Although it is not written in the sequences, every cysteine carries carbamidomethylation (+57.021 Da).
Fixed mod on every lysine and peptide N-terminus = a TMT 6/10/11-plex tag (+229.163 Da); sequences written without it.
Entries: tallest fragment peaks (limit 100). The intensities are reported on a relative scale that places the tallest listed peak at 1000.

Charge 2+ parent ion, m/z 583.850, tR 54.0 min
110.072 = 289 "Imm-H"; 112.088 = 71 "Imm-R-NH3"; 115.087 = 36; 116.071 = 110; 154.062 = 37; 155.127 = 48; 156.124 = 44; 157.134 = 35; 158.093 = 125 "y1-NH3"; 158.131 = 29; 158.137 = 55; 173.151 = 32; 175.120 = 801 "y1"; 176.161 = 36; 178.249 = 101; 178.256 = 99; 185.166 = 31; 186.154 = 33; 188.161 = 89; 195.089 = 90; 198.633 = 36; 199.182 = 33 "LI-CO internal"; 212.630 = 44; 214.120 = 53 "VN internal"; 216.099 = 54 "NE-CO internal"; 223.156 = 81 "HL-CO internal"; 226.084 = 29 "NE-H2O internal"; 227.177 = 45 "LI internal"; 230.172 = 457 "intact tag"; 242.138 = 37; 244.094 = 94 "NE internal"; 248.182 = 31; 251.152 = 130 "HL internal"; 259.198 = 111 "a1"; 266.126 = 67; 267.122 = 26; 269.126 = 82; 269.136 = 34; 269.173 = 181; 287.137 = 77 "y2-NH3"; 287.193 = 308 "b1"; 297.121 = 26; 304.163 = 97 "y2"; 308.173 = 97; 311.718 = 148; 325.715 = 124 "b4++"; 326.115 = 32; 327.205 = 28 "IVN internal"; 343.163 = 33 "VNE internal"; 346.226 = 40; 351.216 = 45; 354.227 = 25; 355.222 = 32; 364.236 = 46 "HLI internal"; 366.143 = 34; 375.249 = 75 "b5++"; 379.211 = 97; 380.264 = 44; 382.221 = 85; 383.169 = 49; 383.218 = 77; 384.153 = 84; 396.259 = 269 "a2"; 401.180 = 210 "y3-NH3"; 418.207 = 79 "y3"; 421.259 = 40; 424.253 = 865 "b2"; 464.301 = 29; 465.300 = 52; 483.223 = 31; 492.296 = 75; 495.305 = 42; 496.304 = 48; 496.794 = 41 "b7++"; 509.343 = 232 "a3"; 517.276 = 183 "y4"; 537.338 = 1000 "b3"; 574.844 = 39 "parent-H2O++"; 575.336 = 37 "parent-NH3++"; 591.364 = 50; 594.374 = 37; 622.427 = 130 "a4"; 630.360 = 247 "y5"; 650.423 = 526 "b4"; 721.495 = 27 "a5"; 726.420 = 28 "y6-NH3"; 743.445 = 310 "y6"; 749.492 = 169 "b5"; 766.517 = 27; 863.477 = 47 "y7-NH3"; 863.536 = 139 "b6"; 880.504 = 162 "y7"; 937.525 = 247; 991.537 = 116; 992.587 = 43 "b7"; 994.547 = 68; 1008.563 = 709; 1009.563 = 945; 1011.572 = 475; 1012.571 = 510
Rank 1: GHLIVNER (firm)
Modified residues: only the fixed ones
Elemental formula: C48[13C]4H88N15[15N]O14
Theoretical neutral mass: 1165.6770 Da
Intensity explained: 58%
Cleavages seen: 7 of 7
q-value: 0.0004
Stretches of unproven order: none

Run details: organism=Desulfitobacterium hafniense DCB-2. Sample conditions: strain: DCB-2; material: cells; extract: OFF-Gel peptide fraction; fraction: 09. Proteins were digested with trypsin. Spectra were recorded on Orbitrap Fusion Lumos using HCD fragmentation.